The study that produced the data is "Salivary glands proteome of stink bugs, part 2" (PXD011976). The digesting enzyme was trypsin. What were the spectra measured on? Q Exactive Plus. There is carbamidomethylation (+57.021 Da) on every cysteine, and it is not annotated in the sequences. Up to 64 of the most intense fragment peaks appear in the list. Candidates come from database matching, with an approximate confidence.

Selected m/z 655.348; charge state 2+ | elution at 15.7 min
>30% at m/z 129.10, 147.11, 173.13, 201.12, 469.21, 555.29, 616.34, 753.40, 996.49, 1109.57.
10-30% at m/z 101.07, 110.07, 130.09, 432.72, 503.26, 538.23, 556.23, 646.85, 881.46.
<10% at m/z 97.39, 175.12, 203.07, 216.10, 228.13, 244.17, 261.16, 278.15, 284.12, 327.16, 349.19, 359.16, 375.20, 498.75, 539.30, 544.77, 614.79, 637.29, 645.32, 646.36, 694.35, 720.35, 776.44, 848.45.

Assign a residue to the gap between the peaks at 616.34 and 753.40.
The observed gap, 137.06, agrees with the residue mass of histidine (H), 137.06.

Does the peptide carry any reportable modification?
Modifications to report: none.

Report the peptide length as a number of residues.
It has 12 residues.

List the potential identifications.
TVIDQHLQNGGK
P(correct): 0.99

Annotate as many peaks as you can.
mz,ion
101.07,immonium Q
110.07,immonium H
129.10,y1-H2O
130.09,y1-NH3
147.11,y1
173.13,a2
201.12,b2
261.16,y3
375.20,y4
432.72,y8-NH3++
498.75,y9++
503.26,y5
555.29,y10++
616.34,y6
694.35,b6
753.40,y7
881.46,y8
996.49,y9
1109.57,y10